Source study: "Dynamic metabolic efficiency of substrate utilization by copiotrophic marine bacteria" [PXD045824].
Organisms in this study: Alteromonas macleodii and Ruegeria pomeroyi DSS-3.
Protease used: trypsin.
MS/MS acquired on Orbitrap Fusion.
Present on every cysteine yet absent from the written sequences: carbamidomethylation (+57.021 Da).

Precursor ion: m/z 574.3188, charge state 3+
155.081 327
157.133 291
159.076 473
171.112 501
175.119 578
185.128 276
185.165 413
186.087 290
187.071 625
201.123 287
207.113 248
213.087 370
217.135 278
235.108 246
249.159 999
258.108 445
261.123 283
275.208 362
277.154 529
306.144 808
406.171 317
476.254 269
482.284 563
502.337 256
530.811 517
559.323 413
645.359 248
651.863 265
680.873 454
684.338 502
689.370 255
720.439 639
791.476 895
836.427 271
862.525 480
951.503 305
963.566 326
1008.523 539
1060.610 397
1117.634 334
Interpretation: AAYLANGPTAAFANIKK, 99%
Mods: none; Elemental formula: C79H125N21O22; Theoretical neutral mass: 1719.9308 Da; Precursor mass error: +2.2 ppm; Intensity explained: 37%; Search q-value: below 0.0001; From protein: Enoyl-CoA hydratase/isomerase family protein (SPO1882, Q5LS86); Taxon: Ruegeria pomeroyi; Order taken from the database: A1-Y3, A5-N6, F12-A13, N14-I15
Explained peaks:
- y2, 275.21
- y4, 502.34
- y6, 720.44
- y7, 791.48
- y8, 862.53
- y9, 963.57
- y9²⁺, 482.28
- y10, 1060.61
- y10²⁺, 530.81
- y11, 1117.63
- y11²⁺, 559.32
- y13²⁺, 651.86
- b3, 306.14